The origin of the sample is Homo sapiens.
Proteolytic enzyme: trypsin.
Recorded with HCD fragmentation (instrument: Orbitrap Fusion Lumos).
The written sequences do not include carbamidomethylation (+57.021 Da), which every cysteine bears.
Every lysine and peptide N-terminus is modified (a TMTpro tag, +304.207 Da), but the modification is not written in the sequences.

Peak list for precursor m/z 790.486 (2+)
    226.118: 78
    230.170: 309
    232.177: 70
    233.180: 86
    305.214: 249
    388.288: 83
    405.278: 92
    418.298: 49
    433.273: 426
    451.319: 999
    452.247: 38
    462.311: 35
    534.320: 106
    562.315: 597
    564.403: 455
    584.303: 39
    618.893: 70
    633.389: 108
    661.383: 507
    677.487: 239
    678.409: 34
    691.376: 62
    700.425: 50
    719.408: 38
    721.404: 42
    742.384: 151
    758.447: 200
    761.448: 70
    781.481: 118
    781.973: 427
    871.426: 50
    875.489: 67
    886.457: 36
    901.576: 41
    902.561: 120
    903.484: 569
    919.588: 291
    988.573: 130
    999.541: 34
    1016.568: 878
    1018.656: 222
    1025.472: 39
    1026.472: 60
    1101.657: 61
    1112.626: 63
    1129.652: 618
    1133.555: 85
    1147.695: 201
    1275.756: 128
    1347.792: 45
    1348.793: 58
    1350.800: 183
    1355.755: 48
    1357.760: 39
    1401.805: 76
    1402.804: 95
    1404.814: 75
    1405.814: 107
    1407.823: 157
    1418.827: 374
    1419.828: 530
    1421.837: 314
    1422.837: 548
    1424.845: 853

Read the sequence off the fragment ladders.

Taking the precursor at m/z 790.486 with its charge of 2+, we get a neutral mass of 1578.957 Da.

y ions read from the C-terminal end; the starting point is water plus a proton (19.018):
y1 451.319: +432.301 = K(+304.21)
y2 564.403: +113.084 = L/I
y3 677.487: +113.084 = L/I
y5 919.588: +242.101 = a gap that could be N + Q
y6 1018.656: +99.068 = V
y7 1147.695: +129.039 = E
Delta (MH+ - last y): 432.27 = Q with the terminal +304.21

b ions read from the N-terminal end; the starting point is a proton (1.007):
b1 433.273: +432.266 = Q with the terminal +304.21
b2 562.315: +129.042 = E
b3 661.383: +99.068 = V
b5 903.484: +242.101 = a gap that could be N + Q
b6 1016.568: +113.084 = L/I
b7 1129.652: +113.084 = L/I
What remains between the final b ion and the whole peptide (MH+, less water)? 432.30 = K(+304.21)

Reading, N- to C-terminus: QEV<242.101>LLK (unresolved stretches are given as masses). Read L as L or I.

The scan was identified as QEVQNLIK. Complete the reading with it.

QN weighs 242.102, for the gap of 242.101.
Total: 1578.959 Da calculated, 1578.957 Da from the precursor.

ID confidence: 99%
Fragment matches: [(451.32, "y1"), (564.40, "y2"), (677.49, "y3"), (919.59, "y5"), (1018.66, "y6"), (1147.70, "y7"), (433.27, "b1"), (562.32, "b2"), (661.38, "b3"), (903.48, "b5"), (1016.57, "b6"), (1129.65, "b7"), (902.56, "y5-NH3"), (886.46, "b5-NH3"), (999.54, "b6-NH3"), (1112.63, "b7-NH3"), (405.28, "a1"), (534.32, "a2"), (633.39, "a3"), (875.49, "a5"), (988.57, "a6"), (1101.66, "a7"), (781.48, "parent-H2O²⁺"), (781.97, "parent-NH3²⁺"), (305.21, "tag ion")]